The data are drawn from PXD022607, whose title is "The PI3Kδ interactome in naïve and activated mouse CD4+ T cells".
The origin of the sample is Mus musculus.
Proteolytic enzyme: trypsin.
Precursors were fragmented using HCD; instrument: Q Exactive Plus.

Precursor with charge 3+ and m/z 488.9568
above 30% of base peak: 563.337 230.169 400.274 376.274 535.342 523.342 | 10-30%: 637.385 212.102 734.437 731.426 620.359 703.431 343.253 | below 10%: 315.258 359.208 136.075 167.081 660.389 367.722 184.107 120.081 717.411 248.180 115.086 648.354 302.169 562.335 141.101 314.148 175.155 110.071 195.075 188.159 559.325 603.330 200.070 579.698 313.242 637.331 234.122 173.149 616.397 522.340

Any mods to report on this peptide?
Reportable modification: yes; a TMT 6/10/11-plex tag on the N-terminus and a TMT 6/10/11-plex tag on K9.

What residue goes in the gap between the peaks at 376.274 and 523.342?
Measured gap 147.068 versus residue mass 147.068: a match to phenylalanine (F).

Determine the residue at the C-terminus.
Lysine, i.e. K.

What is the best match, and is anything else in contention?
1) [+229.1629]-IGYPAPNFK[+229.1629] (prob. 99%)

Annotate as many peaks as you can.
y1 376.274, y2 523.342, y3 637.385, y4 734.437, y4^2 367.722, b1 343.253, b2 400.274, b3 563.337, b4 660.389, b5 731.426, y3-NH3 620.359, y4-NH3 717.411, y4-NH3^2 359.208, a1 315.258, a3 535.342, a5 703.431, int PN-CO 184.107, int PN 212.102, F immonium 120.081, Y immonium 136.075, whole tag 230.169

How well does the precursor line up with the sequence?
The calculated m/z comes out at 488.9587, for an error of -3.9 ppm.